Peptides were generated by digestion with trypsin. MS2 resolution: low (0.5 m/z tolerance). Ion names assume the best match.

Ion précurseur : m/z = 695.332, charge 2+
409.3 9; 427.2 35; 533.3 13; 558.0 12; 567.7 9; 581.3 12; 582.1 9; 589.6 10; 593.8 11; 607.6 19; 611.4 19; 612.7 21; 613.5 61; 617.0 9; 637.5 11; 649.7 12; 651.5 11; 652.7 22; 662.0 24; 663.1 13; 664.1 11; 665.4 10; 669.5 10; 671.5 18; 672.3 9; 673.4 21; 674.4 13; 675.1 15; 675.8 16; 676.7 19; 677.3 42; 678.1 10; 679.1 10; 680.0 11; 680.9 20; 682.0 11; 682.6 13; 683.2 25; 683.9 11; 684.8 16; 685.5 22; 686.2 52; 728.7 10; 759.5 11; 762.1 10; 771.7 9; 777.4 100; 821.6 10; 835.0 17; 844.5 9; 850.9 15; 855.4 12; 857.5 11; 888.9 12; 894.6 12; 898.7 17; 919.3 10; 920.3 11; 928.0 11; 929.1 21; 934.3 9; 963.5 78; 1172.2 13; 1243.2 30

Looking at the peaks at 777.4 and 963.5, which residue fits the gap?
The separation is 186.1, consistent with tryptophan (W) at residue mass 186.1.

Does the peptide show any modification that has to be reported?
Yes, this peptide has cyclisation to pyroglutamate on the N-terminus.

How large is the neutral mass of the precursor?
The expression (m/z − 1.00728) × 2 evaluates to 1388.649 Da.

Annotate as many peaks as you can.
533.3  y5
777.4  y7
963.5  y8
427.2  b4
613.5  b5
857.5  b7
409.3  b4-H2O
686.2  precursor-H2O++

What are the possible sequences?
{"[Gln->pyro-Glu]-QTTLWDEDSLAK": 0.99}